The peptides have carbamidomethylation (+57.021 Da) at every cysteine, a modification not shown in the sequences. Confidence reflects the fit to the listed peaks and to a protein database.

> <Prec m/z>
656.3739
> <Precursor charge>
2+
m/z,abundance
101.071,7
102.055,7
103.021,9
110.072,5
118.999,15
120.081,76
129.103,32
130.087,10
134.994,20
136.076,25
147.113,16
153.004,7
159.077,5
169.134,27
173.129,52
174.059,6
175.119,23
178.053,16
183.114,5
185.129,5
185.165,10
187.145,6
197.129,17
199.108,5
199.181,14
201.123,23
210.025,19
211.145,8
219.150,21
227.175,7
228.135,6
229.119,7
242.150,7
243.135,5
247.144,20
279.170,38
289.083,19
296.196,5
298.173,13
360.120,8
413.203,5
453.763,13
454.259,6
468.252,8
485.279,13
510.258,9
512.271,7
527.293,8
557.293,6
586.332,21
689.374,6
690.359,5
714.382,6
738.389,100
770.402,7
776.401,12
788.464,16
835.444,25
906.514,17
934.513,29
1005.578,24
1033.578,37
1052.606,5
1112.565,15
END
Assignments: {"279.170": "y2 +FL", "527.293": "b5", "738.389": "b7 +PN", "835.444": "b8 +P", "934.513": "b9 +V", "1033.578": "b10 +V", "906.514": "a9", "1005.578": "a10", "296.196": "internal-PVV", "120.081": "Imm-F"}
Putative IDs:
1. AAIRDPNPVVFL - medium
Observed mass: 1310.733 Da

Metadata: The study's record names Chlamydomonas reinhardtii and Saccharomyces cerevisiae. The sample: material: cell lysate; medium: full medium with 2% glucose; extract: GFP-Trap co-immunoprecipitation, on-bead tryptic digest. Proteolysis: trypsin. The experiment used Q Exactive HF as its mass spectrometer. Where isotope peaks gave a fragment's charge, it was converted to its singly charged m/z.